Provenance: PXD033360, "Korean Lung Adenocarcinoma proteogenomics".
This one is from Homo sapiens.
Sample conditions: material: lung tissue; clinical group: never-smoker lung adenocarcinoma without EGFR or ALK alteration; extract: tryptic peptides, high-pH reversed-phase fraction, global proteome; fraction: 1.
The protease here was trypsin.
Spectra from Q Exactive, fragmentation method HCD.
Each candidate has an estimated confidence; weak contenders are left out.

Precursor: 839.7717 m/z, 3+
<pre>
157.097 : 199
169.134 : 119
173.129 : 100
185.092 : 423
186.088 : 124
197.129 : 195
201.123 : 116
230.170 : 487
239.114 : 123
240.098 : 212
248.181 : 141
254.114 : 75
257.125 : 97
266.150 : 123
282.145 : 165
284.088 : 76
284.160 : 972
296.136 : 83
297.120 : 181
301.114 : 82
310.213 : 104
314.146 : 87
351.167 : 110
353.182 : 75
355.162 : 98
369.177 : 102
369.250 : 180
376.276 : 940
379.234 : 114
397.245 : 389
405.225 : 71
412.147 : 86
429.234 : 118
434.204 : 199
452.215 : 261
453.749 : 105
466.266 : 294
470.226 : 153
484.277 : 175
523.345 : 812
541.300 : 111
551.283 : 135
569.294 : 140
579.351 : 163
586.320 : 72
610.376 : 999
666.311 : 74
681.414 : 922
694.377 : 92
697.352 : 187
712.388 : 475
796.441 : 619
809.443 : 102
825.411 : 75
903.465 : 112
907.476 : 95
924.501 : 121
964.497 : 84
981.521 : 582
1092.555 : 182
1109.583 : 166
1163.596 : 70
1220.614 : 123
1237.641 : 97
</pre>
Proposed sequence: SPVISIDPPSSTVQQGQDASFK(+229.16), almost certain, 99%
PTMs: a TMT 6/10/11-plex tag on K22
Intensity explained: 83%
From protein: Basement membrane-specific heparan sulfate proteoglycan core protein (HSPG2, P98160)
Location: 3021-3042
Species: Homo sapiens
Neutral mass: 2516.293 Da
Stretches of unproven order: S1-P2, I6-D7, P9-V13
Peaks accounted for:
<pre>
157.097 : 199 a2+
169.134 : 119 internal-PV-CO
173.129 : 100 internal-IS-CO
185.092 : 423 b2+
186.088 : 124 internal-QG
197.129 : 195 internal-PV
201.123 : 116 internal-IS
230.170 : 487 whole tag
239.114 : 123 ?
240.098 : 212 ?
248.181 : 141 ?
254.114 : 75 ?
257.125 : 97 internal-QQ
266.150 : 123 b3-H2O+
282.145 : 165 internal-PPS
284.088 : 76 ?
284.160 : 972 b3+
296.136 : 83 ?
297.120 : 181 ?
301.114 : 82 internal-GQD
310.213 : 104 internal-PVI
314.146 : 87 internal-QQG
351.167 : 110 ?
353.182 : 75 ?
355.162 : 98 ?
369.177 : 102 internal-PPSS
369.250 : 180 a4+
376.276 : 940 y1+
379.234 : 114 b4-H2O+
397.245 : 389 b4+
405.225 : 71 ?
412.147 : 86 ?
429.234 : 118 internal-ISID
434.204 : 199 ?
452.215 : 261 ?
453.749 : 105 y6-H2O++
466.266 : 294 b5-H2O+
470.226 : 153 internal-PPSST
484.277 : 175 b5+
523.345 : 812 y2+
541.300 : 111 ?
551.283 : 135 ?
569.294 : 140 internal-PPSSTV
579.351 : 163 b6-H2O+
586.320 : 72 ?
610.376 : 999 y3+
666.311 : 74 ?
681.414 : 922 y4+
694.377 : 92 b7-H2O+
697.352 : 187 ?
712.388 : 475 b7+
796.441 : 619 y5+
809.443 : 102 b8+
825.411 : 75 ?
903.465 : 112 y15++
907.476 : 95 y6-NH3+
924.501 : 121 y6+
964.497 : 84 y7-NH3+
981.521 : 582 y7+
1092.555 : 182 y8-NH3+
1109.583 : 166 y8+
1163.596 : 70 b12-H2O+
1220.614 : 123 y9-NH3+
1237.641 : 97 y9+
</pre>